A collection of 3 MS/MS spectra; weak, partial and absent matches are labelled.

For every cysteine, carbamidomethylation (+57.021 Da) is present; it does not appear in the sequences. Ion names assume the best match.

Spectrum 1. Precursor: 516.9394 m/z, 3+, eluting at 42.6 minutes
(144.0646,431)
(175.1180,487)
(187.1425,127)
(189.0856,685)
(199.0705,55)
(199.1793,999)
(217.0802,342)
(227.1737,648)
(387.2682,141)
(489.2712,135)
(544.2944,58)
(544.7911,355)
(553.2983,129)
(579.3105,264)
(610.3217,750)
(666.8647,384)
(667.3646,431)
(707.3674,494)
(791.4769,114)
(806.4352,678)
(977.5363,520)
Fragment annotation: 175.1180 y1, 387.2682 y3, 791.4769 y6, 977.5363 y8, 489.2712 y8²⁺, 553.2983 y9²⁺, 610.3217 y10²⁺, 666.8647 y11²⁺, 217.0802 b2, 544.2944 y9-H2O²⁺, 544.7911 y9-NH3²⁺, 199.0705 b2-H2O, 189.0856 a2, 667.3646 y11²⁺ isotope
Interpretation: DTLNQGEFKELVR
Reliability: 99%

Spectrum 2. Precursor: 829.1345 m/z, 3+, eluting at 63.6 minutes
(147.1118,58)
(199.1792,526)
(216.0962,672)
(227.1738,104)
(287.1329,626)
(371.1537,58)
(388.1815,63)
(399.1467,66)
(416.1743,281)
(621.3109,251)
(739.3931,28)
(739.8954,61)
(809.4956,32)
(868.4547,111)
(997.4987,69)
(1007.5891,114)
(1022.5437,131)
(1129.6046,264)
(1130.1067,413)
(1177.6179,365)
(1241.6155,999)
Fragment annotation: no assignments
Interpretation: not identified

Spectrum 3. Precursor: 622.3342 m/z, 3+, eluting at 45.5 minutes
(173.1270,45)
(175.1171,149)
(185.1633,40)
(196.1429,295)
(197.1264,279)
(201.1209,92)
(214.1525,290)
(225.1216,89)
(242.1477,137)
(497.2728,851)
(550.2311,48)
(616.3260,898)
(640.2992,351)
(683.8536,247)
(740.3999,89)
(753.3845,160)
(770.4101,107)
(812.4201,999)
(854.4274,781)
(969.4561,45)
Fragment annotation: 175.1171 y1, 640.2992 y5, 753.3845 y6, 854.4274 y7, 969.4561 y8, 683.8536 y11²⁺, 740.3999 y12²⁺, 812.4201 y14²⁺, 242.1477 b2, 225.1216 b2-NH3, 497.2728 b9-H2O²⁺, 214.1525 a2, 616.3260 p-H2O³⁺, 173.1270 int SL-CO, 201.1209 int SL
Interpretation: QLGSLQRLN[Deamidated]TLSQYSR
Reliability: 90%
Alternative assignments: QLGSLQ[Deamidated]RLNTLSQYSR, 5%

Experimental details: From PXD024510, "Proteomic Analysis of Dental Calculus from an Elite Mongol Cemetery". Organism of origin: Homo sapiens. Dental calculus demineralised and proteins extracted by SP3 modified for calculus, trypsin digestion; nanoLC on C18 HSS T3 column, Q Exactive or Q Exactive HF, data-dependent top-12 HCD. Protease for the digest: trypsin.